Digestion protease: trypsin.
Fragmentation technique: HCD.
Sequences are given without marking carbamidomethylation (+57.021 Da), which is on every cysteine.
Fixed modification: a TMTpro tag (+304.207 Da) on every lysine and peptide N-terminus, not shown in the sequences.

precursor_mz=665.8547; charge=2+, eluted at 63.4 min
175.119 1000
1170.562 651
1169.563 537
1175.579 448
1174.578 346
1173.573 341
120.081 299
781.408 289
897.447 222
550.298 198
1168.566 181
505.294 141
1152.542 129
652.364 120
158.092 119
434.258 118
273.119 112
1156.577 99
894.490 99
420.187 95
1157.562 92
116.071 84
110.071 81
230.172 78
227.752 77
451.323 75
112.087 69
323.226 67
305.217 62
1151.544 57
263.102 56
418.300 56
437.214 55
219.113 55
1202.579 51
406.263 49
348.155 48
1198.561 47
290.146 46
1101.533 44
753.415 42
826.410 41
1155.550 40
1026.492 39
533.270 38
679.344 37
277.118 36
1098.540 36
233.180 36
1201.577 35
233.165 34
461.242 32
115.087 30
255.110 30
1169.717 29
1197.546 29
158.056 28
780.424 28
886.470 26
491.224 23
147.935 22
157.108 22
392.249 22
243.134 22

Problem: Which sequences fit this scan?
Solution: EAFELFDR
How sure: secure

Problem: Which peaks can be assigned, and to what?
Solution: {"immonium R-NH3": 112.087, "immonium F": 120.081, "y1-H2O": 157.108, "y1-NH3": 158.092, "y1": 175.119, "internal AF": 219.113, "internal EL": 243.134, "internal FD": 263.102, "y2-NH3": 273.119, "internal FE": 277.118, "y2": 290.146, "intact tag": 305.217, "internal AFE": 348.155, "a1": 406.263, "y3-NH3": 420.187, "b1": 434.258, "y3": 437.214, "internal AFEL": 461.242, "b2": 505.294, "y4-NH3": 533.270, "y4": 550.298, "b3": 652.364, "y5": 679.344, "a4": 753.415, "b4": 781.408, "y6": 826.410, "b5": 894.490, "y7": 897.447, "b7": 1156.577}

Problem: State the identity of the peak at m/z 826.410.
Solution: At m/z 826.410 the ion is y6, which denotes the last 6 residues (FELFDR), charge 1+.